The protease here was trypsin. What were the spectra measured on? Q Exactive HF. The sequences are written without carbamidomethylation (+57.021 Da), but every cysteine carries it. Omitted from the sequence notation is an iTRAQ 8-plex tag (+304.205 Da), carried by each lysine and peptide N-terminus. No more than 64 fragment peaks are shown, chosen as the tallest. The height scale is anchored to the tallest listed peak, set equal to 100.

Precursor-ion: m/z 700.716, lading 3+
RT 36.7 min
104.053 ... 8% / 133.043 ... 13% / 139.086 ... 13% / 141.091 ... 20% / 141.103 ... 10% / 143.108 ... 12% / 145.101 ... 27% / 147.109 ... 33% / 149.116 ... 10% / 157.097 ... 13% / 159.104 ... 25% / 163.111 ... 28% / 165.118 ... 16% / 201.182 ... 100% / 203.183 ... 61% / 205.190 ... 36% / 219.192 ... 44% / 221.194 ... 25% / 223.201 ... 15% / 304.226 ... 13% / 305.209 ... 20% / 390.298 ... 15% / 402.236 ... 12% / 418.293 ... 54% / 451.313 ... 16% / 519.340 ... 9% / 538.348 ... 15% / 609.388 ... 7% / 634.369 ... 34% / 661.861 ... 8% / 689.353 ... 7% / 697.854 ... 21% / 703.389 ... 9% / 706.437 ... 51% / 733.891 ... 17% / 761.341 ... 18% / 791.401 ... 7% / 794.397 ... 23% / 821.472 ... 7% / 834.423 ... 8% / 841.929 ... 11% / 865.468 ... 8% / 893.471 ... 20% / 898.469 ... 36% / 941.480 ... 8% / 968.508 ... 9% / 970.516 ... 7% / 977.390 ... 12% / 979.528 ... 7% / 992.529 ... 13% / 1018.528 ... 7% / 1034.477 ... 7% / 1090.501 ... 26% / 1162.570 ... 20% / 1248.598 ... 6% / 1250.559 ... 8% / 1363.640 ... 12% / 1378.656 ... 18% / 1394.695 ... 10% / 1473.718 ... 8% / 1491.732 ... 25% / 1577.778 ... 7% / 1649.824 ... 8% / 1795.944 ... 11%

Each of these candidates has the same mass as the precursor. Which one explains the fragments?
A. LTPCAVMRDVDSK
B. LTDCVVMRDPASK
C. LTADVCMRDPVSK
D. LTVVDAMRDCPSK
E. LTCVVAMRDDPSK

B fits best. How many b and y ions does each candidate match? 7 for A, 18 for B, 7 for C, 7 for D and 9 for E.

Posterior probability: 0.99
Ions assigned:
104.053: immonium M
133.043: immonium C(cam)
305.209: tag ion
390.298: a1
402.236: y5-H2O²⁺
418.293: b1
451.313: y1
519.340: b2
538.348: y2
609.388: y3
634.369: b3
689.353: b9-NH3²⁺
697.854: b9²⁺
706.437: y4
733.891: y10²⁺
791.401: y11²⁺
794.397: b4
821.472: y5
841.929: y12²⁺
865.468: a5
893.471: b5
992.529: b6
1394.695: b9
1491.732: b10
1649.824: b12